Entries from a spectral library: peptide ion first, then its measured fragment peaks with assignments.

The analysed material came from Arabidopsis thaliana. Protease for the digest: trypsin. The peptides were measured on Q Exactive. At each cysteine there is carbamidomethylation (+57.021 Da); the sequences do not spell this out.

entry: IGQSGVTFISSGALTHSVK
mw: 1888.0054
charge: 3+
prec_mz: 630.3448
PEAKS
(429.211 39)|(450.256 47) y9 2+
(456.210 27)|(470.280 82) y4
(474.236 59)|(493.772 69) y10 2+
(542.298 24) b6|(550.313 44) y11 2+
(567.298 48)|(571.325 122) y5
(585.280 20)|(602.291 31)
(605.331 31)|(608.311 23)
(625.330 48) b7-H2O|(626.332 69)
(643.346 30) b7|(654.321 51)
(659.313 27)|(666.368 29)
(674.369 113) y13 2+|(675.864 48)
(677.322 25)|(684.409 89) y6
(741.352 40)|(752.412 45) y15 2+
(755.453 59) y7|(772.400 78) b8-H2O
(790.408 80) b8|(795.931 94) y16 2+
(812.465 249) y8|(822.413 51) b17 2+
(840.425 48)|(879.461 57) y18-H2O 2+
(888.468 106) y18 2+|(899.496 314) y9
(968.519 73) y10-H2O|(986.529 999) y10
(1099.614 422) y11|(1246.683 303) y12
(1347.731 414) y13
Match probability: 0.99

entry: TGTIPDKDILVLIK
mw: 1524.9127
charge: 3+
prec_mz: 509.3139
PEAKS
(397.212 396)|(456.205 129)
(472.354 115) y4|(503.313 74) precursor-H2O 3+
(562.270 139)|(569.291 109) internal PDKDI
(577.367 919) y10 2+|(585.441 208) y5
(616.402 176)|(618.808 73)
(625.340 230)|(633.906 90) y11 2+
(638.811 62)|(647.323 999)
(682.374 109)|(698.520 115) y6
(712.943 143) y13 2+|(715.469 63)
(721.385 64)|(732.441 54)
(776.381 57)|(781.442 243)
(811.419 261)|(813.551 171) y7
(828.405 58) b8|(894.534 220)
(941.635 74) y8|(1007.611 110)
(1153.721 372) y10
Match probability: 0.99